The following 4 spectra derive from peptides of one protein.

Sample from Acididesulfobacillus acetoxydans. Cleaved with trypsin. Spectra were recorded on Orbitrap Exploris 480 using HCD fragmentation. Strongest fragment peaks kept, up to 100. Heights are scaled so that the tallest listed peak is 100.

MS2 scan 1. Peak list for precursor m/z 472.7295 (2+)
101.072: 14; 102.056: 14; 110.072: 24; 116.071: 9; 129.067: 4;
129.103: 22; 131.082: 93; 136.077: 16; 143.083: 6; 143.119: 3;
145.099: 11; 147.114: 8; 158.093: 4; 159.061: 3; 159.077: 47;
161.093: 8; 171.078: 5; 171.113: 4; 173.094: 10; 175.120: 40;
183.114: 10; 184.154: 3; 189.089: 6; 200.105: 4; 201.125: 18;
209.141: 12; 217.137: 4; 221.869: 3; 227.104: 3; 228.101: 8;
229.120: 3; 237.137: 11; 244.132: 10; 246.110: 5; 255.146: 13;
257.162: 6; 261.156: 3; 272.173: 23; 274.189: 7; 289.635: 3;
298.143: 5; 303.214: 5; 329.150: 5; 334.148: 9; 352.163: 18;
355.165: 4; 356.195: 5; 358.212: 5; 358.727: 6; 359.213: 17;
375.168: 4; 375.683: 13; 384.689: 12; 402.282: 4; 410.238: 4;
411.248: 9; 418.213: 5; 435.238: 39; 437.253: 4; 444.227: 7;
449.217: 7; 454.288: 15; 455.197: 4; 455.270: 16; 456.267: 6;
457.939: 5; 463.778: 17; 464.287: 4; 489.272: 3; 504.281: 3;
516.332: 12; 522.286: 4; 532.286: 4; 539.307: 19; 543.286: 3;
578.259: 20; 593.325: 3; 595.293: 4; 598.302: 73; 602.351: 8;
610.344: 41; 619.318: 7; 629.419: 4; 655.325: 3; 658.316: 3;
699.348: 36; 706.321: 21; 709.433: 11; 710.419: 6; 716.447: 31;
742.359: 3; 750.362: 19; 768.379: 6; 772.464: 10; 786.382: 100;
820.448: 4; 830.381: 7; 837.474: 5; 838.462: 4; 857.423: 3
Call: SASTYYPR (firm, 99%)
Peak assignments: y1 175.12 | y2 272.17 | y3 435.24 | y4 598.30 | y5 699.35 | y6 786.38 | y7 857.42 | b2 159.08 | b3 246.11 | y1-NH3 158.09 | y2-NH3 255.15 | y3-NH3 418.21 | y6-H2O 768.38 | y6-H2O 2+ 384.69 | b3-H2O 228.10 | b4-H2O 329.15 | a2 131.08 | int ST-CO 161.09 | int ST-H2O 171.08 | int ST 189.09 | immonium Y 136.08
Looks chimeric with: HVDPEQVAQHVR/3 at m/z 472.25, with b2 237.14 | y2 274.19 | b3 352.16 | y3 411.25 | b4 449.22 | y4 539.31 | b5 578.26 | y5 610.34 | b6 706.32 | y7 837.47

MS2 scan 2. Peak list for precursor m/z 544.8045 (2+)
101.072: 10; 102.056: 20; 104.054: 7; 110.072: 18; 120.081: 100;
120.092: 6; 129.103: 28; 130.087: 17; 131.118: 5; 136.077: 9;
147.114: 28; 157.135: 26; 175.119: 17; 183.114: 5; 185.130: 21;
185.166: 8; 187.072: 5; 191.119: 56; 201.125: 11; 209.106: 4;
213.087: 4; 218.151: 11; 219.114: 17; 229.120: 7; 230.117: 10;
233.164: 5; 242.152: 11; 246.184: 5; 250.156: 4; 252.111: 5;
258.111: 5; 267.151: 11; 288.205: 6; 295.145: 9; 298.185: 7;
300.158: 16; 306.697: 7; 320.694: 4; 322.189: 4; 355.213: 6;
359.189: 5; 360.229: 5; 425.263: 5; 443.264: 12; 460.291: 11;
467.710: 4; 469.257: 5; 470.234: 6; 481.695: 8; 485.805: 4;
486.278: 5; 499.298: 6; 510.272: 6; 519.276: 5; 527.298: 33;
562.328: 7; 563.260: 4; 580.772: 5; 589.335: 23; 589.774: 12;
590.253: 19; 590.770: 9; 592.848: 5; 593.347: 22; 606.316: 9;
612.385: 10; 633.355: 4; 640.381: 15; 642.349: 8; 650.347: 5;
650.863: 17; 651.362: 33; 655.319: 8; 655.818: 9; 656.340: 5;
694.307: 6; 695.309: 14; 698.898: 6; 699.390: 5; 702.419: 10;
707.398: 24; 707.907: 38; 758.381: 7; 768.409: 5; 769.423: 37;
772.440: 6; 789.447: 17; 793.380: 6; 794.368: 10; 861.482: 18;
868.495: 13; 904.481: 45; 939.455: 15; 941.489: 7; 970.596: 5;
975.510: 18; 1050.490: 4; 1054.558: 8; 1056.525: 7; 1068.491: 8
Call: LADSLETALR (firm, 99%)
Peak assignments: y1 175.12 | y2 288.21 | y4 460.29 | y5 589.34 | y6 702.42 | y7 789.45 | y8 904.48 | y9 975.51 | b2 185.13 | b3 300.16 | y4-NH3 443.26 | a2 157.14 | immonium E 102.06
Looks chimeric with: LREQLEVLQEGFEHNHAK/4 at m/z 545.03, with y1 147.11 | y2 218.15 | y3 355.21 | y4 469.26 | b4 527.30 | y5 606.32 | b5 640.38 | b6 769.42 | b7 868.50 | y8 939.46 | y9 1068.49

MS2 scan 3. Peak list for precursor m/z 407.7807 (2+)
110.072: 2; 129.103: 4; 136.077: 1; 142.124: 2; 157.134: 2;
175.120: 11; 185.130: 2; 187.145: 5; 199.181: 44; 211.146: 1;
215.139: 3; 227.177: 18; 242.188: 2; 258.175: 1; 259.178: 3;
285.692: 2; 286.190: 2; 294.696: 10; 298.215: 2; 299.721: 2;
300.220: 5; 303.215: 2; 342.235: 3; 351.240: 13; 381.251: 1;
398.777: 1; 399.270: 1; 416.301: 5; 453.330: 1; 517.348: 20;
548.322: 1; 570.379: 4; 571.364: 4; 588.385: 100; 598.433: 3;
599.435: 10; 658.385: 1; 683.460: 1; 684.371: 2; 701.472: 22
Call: LLATLKR (firm, 99%)
Peak assignments: y1 175.12 | y2 303.22 | y3 416.30 | y4 517.35 | y4 2+ 259.18 | y5 588.39 | y5 2+ 294.70 | y6 701.47 | y6 2+ 351.24 | b2 227.18 | b3 298.22 | y2-NH3 286.19 | y5-H2O 570.38 | y5-NH3 571.36 | y5-H2O 2+ 285.69 | y6-H2O 683.46 | y6-H2O 2+ 342.24 | b4-H2O 381.25 | a2 199.18 | parent-H2O 2+ 398.78 | parent-NH3 2+ 399.27 | int LA-CO 157.13 | int LA 185.13 | int TL-CO 187.15 | int TL 215.14 | int LK 242.19

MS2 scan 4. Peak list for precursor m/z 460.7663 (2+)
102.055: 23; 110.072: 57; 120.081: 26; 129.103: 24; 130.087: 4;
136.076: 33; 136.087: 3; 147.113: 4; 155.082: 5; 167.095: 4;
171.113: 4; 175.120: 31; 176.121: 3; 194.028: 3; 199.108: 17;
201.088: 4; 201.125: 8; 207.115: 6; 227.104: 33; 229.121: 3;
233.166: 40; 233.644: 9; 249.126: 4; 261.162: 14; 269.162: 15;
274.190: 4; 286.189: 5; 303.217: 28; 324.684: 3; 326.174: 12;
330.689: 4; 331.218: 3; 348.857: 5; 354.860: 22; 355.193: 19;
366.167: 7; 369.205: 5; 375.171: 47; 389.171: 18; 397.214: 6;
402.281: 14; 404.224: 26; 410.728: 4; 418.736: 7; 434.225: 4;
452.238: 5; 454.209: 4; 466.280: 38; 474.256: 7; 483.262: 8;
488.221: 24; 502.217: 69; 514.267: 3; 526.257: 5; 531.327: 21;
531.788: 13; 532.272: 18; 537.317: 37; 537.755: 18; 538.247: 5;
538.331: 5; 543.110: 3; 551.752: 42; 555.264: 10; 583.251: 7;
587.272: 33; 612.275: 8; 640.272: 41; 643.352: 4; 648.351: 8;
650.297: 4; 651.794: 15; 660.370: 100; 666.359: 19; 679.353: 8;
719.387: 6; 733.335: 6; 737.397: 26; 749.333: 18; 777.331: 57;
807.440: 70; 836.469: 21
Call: IFEEVRK (firm, 99%)
Peak assignments: y1 147.11 | y2 303.22 | y3 402.28 | y4 531.33 | y5 660.37 | y5 2+ 330.69 | y6 807.44 | y6 2+ 404.22 | b2 261.16 | y1-H2O 129.10 | y1-NH3 130.09 | y2-NH3 286.19 | a2 233.17 | int EEVR 514.27 | immonium E 102.06 | immonium F 120.08

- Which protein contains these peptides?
  UvrABC system protein A (uvrA, A0A8S0Y1N1).

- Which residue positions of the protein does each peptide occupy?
  IFEEVRK (167-173), LADSLETALR (219-228), SASTYYPR (312-319), LLATLKR (526-532).

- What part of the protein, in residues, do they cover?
  3% coverage, from 32 of 941 residues.